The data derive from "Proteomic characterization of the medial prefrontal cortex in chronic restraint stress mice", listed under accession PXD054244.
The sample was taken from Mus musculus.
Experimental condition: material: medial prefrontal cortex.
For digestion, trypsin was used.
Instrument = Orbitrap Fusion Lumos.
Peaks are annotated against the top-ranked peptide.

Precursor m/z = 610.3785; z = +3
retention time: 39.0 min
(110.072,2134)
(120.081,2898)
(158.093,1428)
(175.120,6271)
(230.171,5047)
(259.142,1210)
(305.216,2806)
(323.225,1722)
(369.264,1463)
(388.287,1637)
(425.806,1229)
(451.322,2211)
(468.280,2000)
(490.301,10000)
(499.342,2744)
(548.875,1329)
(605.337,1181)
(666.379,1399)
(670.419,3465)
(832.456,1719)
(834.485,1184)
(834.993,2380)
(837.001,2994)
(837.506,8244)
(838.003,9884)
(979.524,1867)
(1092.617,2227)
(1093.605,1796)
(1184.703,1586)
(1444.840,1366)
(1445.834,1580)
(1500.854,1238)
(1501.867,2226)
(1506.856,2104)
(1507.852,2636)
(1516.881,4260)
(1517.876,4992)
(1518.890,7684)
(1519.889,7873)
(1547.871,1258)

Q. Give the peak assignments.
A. 175.120 y1, 490.301 y4, 832.456 y7, 979.524 y8, 1092.617 y9, 369.264 b1²⁺, 425.806 b2²⁺, 499.342 b3²⁺, 548.875 b4²⁺, 670.419 b6²⁺, 158.093 y1-NH3, 259.142 y2-NH3, 120.081 immonium F, 305.216 cleaved tag

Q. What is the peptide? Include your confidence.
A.
1) [+304.2071]-K[+304.2071]LFVQDLTTR, probability 99%

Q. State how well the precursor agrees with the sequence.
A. The calculated m/z comes out at 610.3762, for an error of +3.8 ppm.

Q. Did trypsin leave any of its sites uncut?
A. 1 missed: after K1.